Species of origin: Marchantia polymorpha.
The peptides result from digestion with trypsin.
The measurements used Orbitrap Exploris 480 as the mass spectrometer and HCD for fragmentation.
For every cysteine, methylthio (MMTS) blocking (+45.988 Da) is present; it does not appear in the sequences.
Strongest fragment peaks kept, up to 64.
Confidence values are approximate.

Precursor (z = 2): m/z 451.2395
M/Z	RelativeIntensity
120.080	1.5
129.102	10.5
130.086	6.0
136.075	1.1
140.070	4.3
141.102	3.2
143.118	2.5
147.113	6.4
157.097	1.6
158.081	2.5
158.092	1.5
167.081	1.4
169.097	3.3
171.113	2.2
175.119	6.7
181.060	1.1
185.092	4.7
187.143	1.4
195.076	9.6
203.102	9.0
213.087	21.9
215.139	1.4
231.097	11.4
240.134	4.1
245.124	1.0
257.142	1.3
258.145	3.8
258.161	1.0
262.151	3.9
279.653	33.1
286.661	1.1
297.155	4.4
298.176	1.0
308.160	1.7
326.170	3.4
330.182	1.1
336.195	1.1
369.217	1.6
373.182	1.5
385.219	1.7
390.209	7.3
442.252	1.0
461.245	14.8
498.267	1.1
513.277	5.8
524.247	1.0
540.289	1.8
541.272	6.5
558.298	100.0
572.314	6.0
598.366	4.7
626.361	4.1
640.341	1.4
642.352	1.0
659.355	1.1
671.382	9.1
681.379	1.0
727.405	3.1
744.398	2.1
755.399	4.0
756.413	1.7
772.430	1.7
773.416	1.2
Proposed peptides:
1. ETIPAQSR 99%
Monoisotopic mass: 900.4665 Da
Share of listed intensity explained: 70%
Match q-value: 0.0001
Annotated peaks: 175.119 [y1], 262.151 [y2], 390.209 [y3], 461.245 [y4], 558.298 [y5], 279.653 [y5²⁺], 671.382 [y6], 336.195 [y6²⁺], 772.430 [y7], 231.097 [b2], 158.092 [y1-NH3], 245.124 [y2-NH3], 373.182 [y3-NH3], 540.289 [y5-H2O], 541.272 [y5-NH3], 755.399 [y7-NH3], 213.087 [b2-H2O], 326.170 [b3-H2O], 203.102 [a2], 141.102 [int. PA-CO], 169.097 [int. PA], 187.143 [int. TI-CO], 215.139 [int. TI], 297.155 [int. PAQ]